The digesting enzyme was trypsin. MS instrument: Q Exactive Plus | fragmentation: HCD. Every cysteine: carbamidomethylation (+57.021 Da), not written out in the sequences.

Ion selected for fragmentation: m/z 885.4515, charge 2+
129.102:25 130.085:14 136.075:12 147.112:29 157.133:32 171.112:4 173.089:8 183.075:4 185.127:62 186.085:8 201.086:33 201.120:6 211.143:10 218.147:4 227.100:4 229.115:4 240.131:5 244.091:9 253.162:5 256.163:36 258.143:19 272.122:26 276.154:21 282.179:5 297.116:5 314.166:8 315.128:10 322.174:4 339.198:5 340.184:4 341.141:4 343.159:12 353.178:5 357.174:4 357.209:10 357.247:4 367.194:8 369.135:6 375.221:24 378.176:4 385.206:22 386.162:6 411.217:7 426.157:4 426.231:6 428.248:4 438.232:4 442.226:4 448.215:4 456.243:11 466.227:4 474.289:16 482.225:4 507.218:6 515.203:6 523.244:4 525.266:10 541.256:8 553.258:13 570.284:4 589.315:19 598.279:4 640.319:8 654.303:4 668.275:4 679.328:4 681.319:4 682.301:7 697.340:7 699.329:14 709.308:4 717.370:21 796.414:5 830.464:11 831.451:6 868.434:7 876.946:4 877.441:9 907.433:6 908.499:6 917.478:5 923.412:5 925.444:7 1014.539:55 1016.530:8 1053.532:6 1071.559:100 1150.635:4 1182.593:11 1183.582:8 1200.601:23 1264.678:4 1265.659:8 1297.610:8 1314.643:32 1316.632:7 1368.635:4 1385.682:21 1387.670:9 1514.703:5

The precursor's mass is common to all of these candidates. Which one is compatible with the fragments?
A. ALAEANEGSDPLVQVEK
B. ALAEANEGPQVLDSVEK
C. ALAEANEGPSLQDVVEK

Candidate C: ALAEANEGPSLQDVVEK. b and y ions matched: 14 for A, 15 for B and 18 for C.

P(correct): 0.99
Ion assignments:
129.102	y1-18
130.085	y1-17
147.112	y1
157.133	a2
173.089	internal-AE-28
183.075	internal-AE-18
185.127	b2
186.085	internal-AN
201.086	internal-AE
201.120	internal-SL
229.115	internal-VE
244.091	internal-NE
256.163	b3
258.143	y2-18
272.122	internal-AEA
276.154	y2
297.116	internal-EAN-18
315.128	internal-EAN
343.159	internal-QDV
357.174	internal-LQD
357.209	y3-18
367.194	b4-18
375.221	y3
385.206	b4
386.162	internal-AEAN
426.231	internal-PSLQ
428.248	a5
438.232	b5-18
442.226	internal-QDVV
456.243	b5
474.289	y4
541.256	internal-PSLQD
553.258	b6-17
570.284	b6
589.315	y5
681.319	b7-18
682.301	b7-17
699.329	b7
717.370	y6
830.464	y7
923.412	b10-17
1014.539	y9
1071.559	y10
1182.593	y11-18
1183.582	y11-17
1200.601	y11
1297.610	y12-17
1314.643	y12
1385.682	y13